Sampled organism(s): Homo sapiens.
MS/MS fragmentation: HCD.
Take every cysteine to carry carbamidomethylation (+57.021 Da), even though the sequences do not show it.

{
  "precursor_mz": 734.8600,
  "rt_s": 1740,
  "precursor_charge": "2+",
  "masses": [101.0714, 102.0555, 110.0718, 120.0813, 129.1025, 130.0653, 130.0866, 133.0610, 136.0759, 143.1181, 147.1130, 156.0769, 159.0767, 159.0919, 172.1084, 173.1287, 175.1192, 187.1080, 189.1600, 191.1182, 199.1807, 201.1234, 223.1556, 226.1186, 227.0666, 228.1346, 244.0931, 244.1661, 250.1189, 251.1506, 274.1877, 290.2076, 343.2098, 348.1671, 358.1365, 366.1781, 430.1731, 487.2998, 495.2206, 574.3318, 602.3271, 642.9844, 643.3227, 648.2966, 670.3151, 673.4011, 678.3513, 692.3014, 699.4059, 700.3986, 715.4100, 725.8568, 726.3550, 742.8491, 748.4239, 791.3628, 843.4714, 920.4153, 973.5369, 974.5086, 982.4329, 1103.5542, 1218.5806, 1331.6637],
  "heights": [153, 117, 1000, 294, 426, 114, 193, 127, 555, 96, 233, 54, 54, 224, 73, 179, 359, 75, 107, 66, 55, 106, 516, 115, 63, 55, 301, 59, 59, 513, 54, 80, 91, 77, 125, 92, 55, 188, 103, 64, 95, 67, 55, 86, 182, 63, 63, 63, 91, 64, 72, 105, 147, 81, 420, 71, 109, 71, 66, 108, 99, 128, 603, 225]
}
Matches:
1. HLDEMQLDIQAR [90%]
Mods: none
Intensity explained: 46%
Order taken from the database: I9-A11
Assigned peaks:
imm(H)	110.0718
y10	1218.5806
a2	223.1556
b2	251.1506
y1	175.1192
y11	1331.6637
y4	487.2998
imm(Q)	101.0714
precursor-NH3++	726.3550
y9	1103.5542
imm(E)	102.0555
y7	843.4714
y8	974.5086
precursor-H2O++	725.8568
b4	495.2206
b8	982.4329
y5	602.3271
b3	366.1781
b3-H2O	348.1671
y6	715.4100